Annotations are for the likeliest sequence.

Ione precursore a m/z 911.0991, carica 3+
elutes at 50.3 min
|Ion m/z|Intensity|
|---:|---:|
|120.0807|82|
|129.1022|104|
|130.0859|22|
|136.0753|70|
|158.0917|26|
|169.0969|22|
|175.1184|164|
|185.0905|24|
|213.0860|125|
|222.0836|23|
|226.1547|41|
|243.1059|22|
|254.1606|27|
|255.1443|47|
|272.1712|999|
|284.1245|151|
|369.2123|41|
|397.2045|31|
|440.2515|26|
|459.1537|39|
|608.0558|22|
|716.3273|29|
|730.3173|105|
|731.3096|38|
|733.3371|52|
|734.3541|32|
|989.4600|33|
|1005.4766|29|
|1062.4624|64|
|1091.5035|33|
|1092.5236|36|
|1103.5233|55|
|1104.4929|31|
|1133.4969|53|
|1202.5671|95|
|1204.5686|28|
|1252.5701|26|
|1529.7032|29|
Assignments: 175.1184 y1; 272.1712 y2; 730.3173 y6; 1062.4624 y9; 1133.4969 y10; 1529.7032 y14; 226.1547 b2; 989.4600 b8; 1202.5671 b10; 158.0917 y1-17; 254.1606 y2-18; 255.1443 y2-17; 716.3273 b6-17; 185.0905 internal PD-28; 213.0860 internal PD; 243.1059 internal QN; 284.1245 internal PDA; 397.2045 internal PDAI; 459.1537 internal PDMD; 120.0807 immonium F; 136.0753 immonium Y
Proposed sequence: KPTYQDQQNVPDAIAGFQPDMDPR
Confidence: strong, 90%
Mods: none
Elemental formula: C118H179N33O40S
Monoisotopic mass: 2730.2708 Da
Explained intensity: 78%
Bonds covered: 8 of 23
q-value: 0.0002
Precursor neutral mass: 2730.275 Da

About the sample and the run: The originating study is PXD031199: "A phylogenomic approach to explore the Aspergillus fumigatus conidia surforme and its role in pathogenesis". Conditions of this sample: material: conidial surface peptides (trypsin shaving); medium: potato dextrose agar. Digested with trypsin. The measurements were made on Q Exactive HF.